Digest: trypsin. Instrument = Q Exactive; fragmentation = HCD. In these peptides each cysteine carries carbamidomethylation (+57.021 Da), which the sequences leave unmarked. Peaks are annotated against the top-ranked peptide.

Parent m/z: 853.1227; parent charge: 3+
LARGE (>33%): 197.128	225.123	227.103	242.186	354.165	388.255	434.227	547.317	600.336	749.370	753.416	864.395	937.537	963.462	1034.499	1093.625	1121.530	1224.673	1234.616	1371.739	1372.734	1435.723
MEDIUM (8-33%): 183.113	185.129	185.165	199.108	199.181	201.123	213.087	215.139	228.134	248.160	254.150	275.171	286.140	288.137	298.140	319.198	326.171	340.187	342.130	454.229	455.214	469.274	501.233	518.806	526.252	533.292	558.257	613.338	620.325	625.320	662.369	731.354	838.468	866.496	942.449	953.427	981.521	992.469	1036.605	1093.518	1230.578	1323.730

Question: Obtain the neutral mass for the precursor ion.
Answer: Neutral mass = 3 × (m/z − 1.00728) = 2556.346 Da.

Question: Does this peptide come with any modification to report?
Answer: No.

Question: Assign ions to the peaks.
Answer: y2+ +TK (248.160) | y3+ +A (319.198) | y4+ +D (434.227) | y5+ +V (533.292) | y6+ +S (620.325) | y7+ +E (749.370) | y8+ +D (864.395) | y9+ +V (963.462) | y10+ +A (1034.499) | y11+ +S (1121.530) | y12+ +I (1234.616) | b7+ (753.416) | b8+ +I (866.496) | b9+ +A (937.537) | b9++ (469.274) | b10+ +V (1036.605) | b10++ (518.806) | b11+ +G (1093.625) | b11++ (547.317) | b12+ +M (1224.673) | b13+ +V (1323.730) | b13++ (662.369) | y7-H2O+ (731.354) | b17-H2O++ (838.468) | internal IS-H2O (183.113) | internal IA (185.129) | internal IS (201.123) | internal PD (213.087) | internal AVG (228.134) | internal LK (242.186) | internal AVD (286.140) | internal VGM (288.137) | internal PDE (342.130) | internal PDEI (455.214) | internal PDEIA (526.252) | internal PDEIAV (625.320)

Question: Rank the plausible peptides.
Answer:
1. LGLKPDEIAVGMVISAVDESVDATK, 0.99

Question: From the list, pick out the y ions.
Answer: y2, y3, y4, y5, y6, y7, y8, y9, y10, y11 and y12.

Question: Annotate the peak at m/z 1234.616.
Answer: m/z 1234.616 is y12+: the last 12 residues (ISAVDESVDATK), charge 1+.